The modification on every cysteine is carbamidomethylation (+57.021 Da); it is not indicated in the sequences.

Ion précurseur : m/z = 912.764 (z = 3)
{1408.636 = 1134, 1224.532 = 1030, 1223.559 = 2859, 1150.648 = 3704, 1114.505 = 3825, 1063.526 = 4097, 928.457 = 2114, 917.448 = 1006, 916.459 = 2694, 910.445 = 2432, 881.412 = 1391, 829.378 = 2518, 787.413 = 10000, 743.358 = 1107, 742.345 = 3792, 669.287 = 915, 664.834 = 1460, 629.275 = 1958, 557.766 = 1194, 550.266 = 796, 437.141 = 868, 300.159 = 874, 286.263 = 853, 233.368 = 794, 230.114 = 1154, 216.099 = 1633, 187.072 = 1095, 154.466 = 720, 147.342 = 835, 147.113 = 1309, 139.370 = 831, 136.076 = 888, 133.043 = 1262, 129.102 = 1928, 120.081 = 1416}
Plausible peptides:
* AYHEQISVGEITNACFEPANQMVK, highly likely, 90%
Modified residues: only the fixed ones
Bonds covered: 11 of 23
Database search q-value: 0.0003
Observed mass: 2735.270 Da
Order taken from the database: A1-Q5, G9-E10, I11-T12, N13-A14, P18-V23
Fragment ions: 120.081 is Imm-F | 129.102 is y1-H2O | 133.043 is Imm-C(cam) | 136.076 is Imm-Y | 147.113 is y1 | 187.072 is int. GE | 216.099 is int. TN | 557.766 is b10(2+) | 629.275 is b5 | 664.834 is b12(2+) | 742.345 is b6 | 787.413 is y7 | 829.378 is b7 | 910.445 is b8-H2O | 916.459 is y8 | 928.457 is b8 | 1063.526 is y9 | 1114.505 is b10 | 1223.559 is y10 | 1408.636 is y12

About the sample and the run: For digestion, trypsin was used. The instrument was Q Exactive HF.